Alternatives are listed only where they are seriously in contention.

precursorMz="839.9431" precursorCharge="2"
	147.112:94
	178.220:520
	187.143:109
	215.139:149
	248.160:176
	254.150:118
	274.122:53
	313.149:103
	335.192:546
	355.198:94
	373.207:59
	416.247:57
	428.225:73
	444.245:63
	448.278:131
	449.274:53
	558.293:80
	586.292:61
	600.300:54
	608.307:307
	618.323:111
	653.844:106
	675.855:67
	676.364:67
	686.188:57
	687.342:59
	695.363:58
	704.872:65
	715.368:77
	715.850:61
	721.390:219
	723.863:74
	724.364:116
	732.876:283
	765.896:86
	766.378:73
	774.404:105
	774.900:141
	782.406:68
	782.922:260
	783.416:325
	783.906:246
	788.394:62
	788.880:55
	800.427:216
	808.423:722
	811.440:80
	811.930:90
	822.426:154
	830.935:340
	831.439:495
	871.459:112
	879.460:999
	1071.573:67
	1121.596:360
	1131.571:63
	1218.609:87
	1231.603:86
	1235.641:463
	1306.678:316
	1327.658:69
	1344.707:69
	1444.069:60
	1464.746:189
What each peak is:
mz,ion
147.112,y1
187.143,a2
215.139,b2
248.160,y2
254.150,b3-H2O
274.122,int LC(+57.02)
335.192,y3
355.198,b4-H2O
373.207,b4
416.247,a5
428.225,int ANK(+114.04)
444.245,b5
448.278,y4
558.293,b6
608.307,y5
618.323,y10++
653.844,y11++
695.363,y12-H2O++
721.390,y6
724.364,y13-NH3++
732.876,y13++
800.427,b7
808.423,y7
830.935,precursor-H2O++
831.439,precursor-H2O++ 13C
871.459,b8
879.460,y8
1071.573,b10
1121.596,y9
1218.609,y10-NH3
1231.603,b11
1235.641,y10
1306.678,y11
1327.658,b12-NH3
1464.746,y13
Putative IDs:
  LTGTANK(+114.04)ASLC(+57.02)ISTK (prob. 99%)
PTMs: a diglycine remnant of ubiquitin on K7 and carbamidomethylation on C11
Chemical formula: C69H123N21O25S
Monoisotopic mass: 1677.8720 Da
Precursor error: -0.2 ppm
Explained intensity: 70%
Backbone bonds with an ion: 12 of 14
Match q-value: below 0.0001
Protein match: Poly [ADP-ribose] polymerase 1 (PARP1, P09874)
Protein positions: 419-433
Order taken from the database: L1-T2, G3-T4

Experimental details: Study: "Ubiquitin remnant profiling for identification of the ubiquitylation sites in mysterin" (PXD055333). Sample origin: Homo sapiens. Conditions of this sample: strain: HEK293T; material: cells; genotype: mysterin ATPase mutant (K2426A/K2775A) overexpression; extract: K-ε-GG ubiquitin remnant peptide enrichment. Protease for the digest: trypsin. These are HCD spectra acquired on Orbitrap Fusion Lumos.